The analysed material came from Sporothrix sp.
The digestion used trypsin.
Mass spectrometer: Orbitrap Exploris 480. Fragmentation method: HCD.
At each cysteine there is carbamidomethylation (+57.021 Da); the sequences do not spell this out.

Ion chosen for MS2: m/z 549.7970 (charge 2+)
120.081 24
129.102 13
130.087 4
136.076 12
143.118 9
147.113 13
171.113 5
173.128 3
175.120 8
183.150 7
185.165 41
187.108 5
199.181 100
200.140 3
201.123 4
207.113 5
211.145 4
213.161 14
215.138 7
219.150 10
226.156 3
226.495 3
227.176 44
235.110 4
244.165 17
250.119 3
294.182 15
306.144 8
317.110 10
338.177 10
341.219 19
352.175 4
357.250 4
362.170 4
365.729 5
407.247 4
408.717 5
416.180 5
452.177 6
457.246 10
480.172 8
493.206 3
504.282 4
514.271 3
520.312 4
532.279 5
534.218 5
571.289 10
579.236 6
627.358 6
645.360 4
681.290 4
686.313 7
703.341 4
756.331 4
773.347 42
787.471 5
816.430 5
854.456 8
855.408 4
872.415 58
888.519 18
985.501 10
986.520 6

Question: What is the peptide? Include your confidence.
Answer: LLVSDNYFK, high

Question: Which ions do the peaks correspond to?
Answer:
immonium F	120.081
y1-H2O	129.102
y1-NH3	130.087
immonium Y	136.076
y1	147.113
int LV-CO	185.165
int VS	187.108
a2	199.181
int LV	213.161
b2	227.176
y2	294.182
int SDN	317.110
int VSDN	416.180
y3	457.246
int SDNY	480.172
y4	571.289
y5	686.313
y6	773.347
y7	872.415
y8	985.501

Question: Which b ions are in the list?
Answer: b2.

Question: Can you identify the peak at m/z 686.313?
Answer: Ion: y5. m/z: 686.313. Corresponds to the last 5 residues (DNYFK), charge 1+.

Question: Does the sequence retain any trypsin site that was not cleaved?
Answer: None present.

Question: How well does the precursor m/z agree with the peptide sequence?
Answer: The calculated m/z is 549.7951, so the error is +3.4 ppm.